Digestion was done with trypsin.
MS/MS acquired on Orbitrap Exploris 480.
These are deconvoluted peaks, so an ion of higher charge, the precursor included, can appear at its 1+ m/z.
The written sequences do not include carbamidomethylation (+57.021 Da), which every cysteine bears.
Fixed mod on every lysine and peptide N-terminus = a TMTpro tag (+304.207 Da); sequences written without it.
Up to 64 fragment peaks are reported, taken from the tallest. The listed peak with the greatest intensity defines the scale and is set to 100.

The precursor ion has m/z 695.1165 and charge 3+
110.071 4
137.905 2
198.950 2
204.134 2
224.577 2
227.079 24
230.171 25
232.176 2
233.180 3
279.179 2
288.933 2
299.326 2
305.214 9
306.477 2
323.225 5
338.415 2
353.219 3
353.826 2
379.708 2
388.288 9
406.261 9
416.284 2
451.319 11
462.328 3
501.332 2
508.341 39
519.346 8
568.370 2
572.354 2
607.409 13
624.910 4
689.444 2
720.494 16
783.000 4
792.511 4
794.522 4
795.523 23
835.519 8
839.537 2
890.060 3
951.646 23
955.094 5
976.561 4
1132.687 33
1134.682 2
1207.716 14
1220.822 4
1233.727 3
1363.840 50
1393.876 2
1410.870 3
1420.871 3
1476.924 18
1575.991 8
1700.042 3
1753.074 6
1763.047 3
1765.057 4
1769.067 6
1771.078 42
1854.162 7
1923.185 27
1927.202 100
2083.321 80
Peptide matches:
* TIKPSLDLVGK	80%
* TLKPSLDLVGK	15%
The sequence fits with Ile and with Leu.
Neutral mass: 2082.328 Da
Interpreted peaks for the leading candidate: 451.319 (y1), 508.341 (y2), 607.409 (y3), 720.494 (y4), 835.519 (y5), 1132.687 (y8), 783.000 (y9 2+), 839.537 (y10 2+), 406.261 (b1), 519.346 (b2), 951.646 (b3), 568.370 (b5 2+), 624.910 (b6 2+), 1363.840 (b7), 1476.924 (b8), 1575.991 (b9), 501.332 (b2-H2O), 689.444 (p-NH3 3+), 2083.321 (p), 305.214 (intact tag)